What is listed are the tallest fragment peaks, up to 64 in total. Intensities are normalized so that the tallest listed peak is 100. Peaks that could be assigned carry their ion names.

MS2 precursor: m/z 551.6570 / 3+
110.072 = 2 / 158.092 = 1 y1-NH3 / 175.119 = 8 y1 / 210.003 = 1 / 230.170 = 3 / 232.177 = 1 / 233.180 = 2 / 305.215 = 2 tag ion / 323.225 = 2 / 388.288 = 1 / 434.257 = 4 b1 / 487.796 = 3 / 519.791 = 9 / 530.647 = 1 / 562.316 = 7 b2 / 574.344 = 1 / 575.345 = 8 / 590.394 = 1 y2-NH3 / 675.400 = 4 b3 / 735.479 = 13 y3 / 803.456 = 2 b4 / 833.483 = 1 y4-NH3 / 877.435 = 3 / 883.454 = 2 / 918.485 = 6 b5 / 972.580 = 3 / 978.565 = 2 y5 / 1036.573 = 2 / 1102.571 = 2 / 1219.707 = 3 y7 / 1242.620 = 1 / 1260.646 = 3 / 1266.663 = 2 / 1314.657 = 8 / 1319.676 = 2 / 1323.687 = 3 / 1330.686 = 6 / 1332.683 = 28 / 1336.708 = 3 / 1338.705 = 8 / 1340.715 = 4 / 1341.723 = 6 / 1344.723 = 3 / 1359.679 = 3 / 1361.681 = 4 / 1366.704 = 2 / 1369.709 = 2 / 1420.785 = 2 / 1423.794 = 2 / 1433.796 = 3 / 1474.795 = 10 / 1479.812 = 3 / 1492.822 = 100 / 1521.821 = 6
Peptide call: [TMTpro]-EQIQDQK[TMTpro]R (0.99)
PTMs: a TMTpro tag on the N-terminus and a TMTpro tag on K7; Molecular formula: C58[13C]14H123N17[15N]4O22; Theoretical neutral mass: 1651.9503 Da; Backbone bonds with an ion: 6 of 7; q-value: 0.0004; From protein: Clustered mitochondria protein homolog (CLUH, A0A9F5MW97); Observed mass: 1651.949 Da; Residues the ladder does not order: Q6-K7

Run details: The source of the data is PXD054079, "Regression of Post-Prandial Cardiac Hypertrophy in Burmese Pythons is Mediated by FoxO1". The specimen is from Python bivittatus. Recorded for this sample: material: heart ventricle tissue; mixed: pooled feeding timepoints (TMT multiplex). Cleaved with trypsin. Mass spectrometer used: Q Exactive HF-X. Where isotope peaks gave a fragment's charge, it was converted to its singly charged m/z.